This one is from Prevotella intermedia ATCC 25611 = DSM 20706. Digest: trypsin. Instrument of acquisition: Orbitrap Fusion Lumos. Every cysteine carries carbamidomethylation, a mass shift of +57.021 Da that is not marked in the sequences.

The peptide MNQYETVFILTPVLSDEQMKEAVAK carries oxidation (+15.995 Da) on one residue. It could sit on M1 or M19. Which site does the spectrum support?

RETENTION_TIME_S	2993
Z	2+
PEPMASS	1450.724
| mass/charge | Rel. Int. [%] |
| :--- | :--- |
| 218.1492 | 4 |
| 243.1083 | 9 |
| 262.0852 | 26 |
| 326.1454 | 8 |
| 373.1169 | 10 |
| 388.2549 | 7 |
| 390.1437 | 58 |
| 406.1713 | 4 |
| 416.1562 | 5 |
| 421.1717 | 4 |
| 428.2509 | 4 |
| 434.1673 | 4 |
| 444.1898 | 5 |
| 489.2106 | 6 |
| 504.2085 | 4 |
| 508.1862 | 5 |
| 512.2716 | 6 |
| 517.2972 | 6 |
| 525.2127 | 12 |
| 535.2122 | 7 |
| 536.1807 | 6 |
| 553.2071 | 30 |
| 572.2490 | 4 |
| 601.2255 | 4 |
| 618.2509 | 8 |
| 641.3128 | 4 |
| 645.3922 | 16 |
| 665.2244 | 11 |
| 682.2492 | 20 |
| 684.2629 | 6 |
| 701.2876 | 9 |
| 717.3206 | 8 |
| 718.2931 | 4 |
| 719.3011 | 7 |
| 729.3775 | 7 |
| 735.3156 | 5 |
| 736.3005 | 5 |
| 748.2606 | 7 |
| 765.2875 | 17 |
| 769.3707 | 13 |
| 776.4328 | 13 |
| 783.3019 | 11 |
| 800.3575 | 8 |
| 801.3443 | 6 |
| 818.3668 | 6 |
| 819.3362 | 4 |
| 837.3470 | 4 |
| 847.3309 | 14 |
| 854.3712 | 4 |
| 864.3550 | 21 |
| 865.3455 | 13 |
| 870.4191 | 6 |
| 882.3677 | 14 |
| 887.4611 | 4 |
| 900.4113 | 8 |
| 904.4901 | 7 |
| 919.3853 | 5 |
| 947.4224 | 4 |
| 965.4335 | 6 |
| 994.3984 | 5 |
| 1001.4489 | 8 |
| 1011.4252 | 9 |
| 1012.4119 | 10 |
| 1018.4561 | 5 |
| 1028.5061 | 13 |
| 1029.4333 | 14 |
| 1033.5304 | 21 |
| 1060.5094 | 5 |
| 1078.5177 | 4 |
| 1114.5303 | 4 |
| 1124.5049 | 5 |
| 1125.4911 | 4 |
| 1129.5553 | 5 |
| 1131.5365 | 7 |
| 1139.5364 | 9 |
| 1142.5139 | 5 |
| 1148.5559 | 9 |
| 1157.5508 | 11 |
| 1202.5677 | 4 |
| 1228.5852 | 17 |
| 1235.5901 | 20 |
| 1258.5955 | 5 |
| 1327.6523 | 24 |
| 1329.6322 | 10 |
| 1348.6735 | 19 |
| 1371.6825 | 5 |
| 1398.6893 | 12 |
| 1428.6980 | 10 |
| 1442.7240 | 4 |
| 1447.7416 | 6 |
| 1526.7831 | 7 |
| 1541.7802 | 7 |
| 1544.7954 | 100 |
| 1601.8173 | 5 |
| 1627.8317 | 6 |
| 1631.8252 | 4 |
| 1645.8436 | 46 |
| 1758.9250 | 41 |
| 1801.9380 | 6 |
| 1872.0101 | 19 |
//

b3 at 390.1437, y14 at 1544.7954 and y15 at 1645.8436 can be matched with the modification on M1, but not with it on M19. The site turns out to be M1: M[Oxidation]NQYETVFILTPVLSDEQMKEAVAK.

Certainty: 0.99
Fragment ions: 218.1492 (y2); 388.2549 (y4); 517.2972 (y5); 645.3922 (y6); 776.4328 (y7); 904.4901 (y8); 1033.5304 (y9); 1148.5559 (y10); 1235.5901 (y11); 1348.6735 (y12); 1447.7416 (y13); 1544.7954 (y14); 1645.8436 (y15); 1758.9250 (y16); 1872.0101 (y17); 262.0852 (b2); 390.1437 (b3); 553.2071 (b4); 682.2492 (b5); 783.3019 (b6); 882.3677 (b7); 1029.4333 (b8); 1142.5139 (b9); 887.4611 (y8-NH3); 1131.5365 (y10-NH3); 1526.7831 (y14-H2O); 1627.8317 (y15-H2O); 326.1454 (b3-CH4SO); 373.1169 (b3-NH3); 489.2106 (b4-CH4SO); 536.1807 (b4-NH3); 618.2509 (b5-CH4SO); 665.2244 (b5-NH3); 719.3011 (b6-CH4SO); 765.2875 (b6-H2O); 818.3668 (b7-CH4SO); 864.3550 (b7-H2O); 865.3455 (b7-NH3); 965.4335 (b8-CH4SO); 1011.4252 (b8-H2O); 1012.4119 (b8-NH3); 1078.5177 (b9-CH4SO); 1124.5049 (b9-H2O); 1125.4911 (b9-NH3); 525.2127 (a4); 854.3712 (a7); 243.1083 (internal NQ); 406.1713 (internal NQY); 421.1717 (internal QYE); 428.2509 (internal KEAV); 512.2716 (internal PVLSD); 535.2122 (internal NQYE); 641.3128 (internal PVLSDE)